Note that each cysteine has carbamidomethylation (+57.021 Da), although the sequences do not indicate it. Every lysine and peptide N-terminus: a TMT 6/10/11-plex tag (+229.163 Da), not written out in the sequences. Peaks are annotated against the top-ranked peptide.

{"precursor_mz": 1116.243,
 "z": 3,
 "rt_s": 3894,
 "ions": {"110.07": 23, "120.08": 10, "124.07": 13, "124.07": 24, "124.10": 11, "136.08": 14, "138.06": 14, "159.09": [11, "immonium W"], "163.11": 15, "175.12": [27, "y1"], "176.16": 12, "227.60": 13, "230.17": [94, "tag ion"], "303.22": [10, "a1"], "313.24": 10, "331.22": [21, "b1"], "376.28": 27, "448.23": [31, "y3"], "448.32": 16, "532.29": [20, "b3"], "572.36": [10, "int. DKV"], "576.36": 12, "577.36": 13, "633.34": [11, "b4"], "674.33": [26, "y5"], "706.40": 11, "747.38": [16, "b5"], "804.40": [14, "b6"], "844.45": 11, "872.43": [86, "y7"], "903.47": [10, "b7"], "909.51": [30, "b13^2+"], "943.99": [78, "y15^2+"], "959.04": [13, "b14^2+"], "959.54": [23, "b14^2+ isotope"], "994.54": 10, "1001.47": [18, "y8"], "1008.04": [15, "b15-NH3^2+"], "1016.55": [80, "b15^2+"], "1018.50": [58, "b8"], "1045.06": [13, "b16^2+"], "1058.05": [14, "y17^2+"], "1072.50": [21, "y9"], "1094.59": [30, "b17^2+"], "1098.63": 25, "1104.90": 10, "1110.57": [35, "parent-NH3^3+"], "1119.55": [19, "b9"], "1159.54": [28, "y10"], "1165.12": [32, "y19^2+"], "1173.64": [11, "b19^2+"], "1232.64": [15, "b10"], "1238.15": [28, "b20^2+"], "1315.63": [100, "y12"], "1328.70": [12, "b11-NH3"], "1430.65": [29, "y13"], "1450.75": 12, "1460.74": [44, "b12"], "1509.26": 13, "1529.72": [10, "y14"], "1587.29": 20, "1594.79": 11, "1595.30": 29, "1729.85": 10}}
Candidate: TSNTNGVDTILDKVDGVSAEPTPESWR (confidence 0.99)
Molecular formula: C138[13C]8H234N36[15N]2O51 | Cleavages seen: 21 of 26 | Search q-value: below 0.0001

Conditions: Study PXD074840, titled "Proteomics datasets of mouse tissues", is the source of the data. The sample was prepared from Mus musculus. Conditions of this sample: strain: C57BL/6N; sex: male and female mixed in TMT set. The proteins had been digested by trypsin. Which instrument and fragmentation? Orbitrap Exploris 240 and HCD.